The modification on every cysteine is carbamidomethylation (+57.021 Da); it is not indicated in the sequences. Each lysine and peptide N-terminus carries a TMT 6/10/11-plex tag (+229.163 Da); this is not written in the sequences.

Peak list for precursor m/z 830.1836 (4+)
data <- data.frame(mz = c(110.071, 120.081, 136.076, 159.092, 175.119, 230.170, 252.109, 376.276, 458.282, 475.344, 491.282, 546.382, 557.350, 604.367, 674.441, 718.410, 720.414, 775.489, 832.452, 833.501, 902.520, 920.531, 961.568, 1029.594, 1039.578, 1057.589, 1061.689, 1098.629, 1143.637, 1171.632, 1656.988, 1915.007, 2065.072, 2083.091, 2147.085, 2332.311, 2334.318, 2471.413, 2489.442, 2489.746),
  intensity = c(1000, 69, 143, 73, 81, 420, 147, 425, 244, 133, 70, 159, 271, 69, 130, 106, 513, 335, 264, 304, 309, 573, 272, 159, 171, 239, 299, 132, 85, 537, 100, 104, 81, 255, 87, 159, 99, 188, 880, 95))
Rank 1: LDVYLSHNPAGTSVQNM(+15.99)FHWTQAVK
Match probability: 0.99
Could also be: none
Mods: oxidation on M17; Molecular formula: C144[13C]8H231N37[15N]2O42S; Calculated mass: 3316.7069 Da; Matched intensity: 75%; Cleavages seen: 14 of 24; Organism: Homo sapiens; Observed mass: 3316.705 Da
What each peak is:
376.276: y1
475.344: y2
546.382: y3
674.441: y4
775.489: y5
961.568: y6
1098.629: y7
2147.085: y17
458.282: b2
557.350: b3
720.414: b4
833.501: b5
920.531: b6
1057.589: b7
1171.632: b8
1915.007: y15-CH4SO
2083.091: y17-CH4SO
902.520: b6-H2O
1039.578: b7-H2O
1029.594: a7
1143.637: a8
252.109: int. HN
110.071: Imm-H
120.081: Imm-F
136.076: Imm-Y
159.092: Imm-W
230.170: intact tag

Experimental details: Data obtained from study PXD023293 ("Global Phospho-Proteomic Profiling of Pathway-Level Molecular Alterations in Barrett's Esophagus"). Organism(s): Homo sapiens. Sample details: material: esophageal biopsy; multiplexed: Barrett's esophagus, paired adjacent normal and non-Barrett's control biopsies. Protein cleavage by trypsin. Mass spectrometer: Q Exactive HF-X. Multiply charged fragments may be listed at their singly charged m/z, since the data were charge-deconvoluted.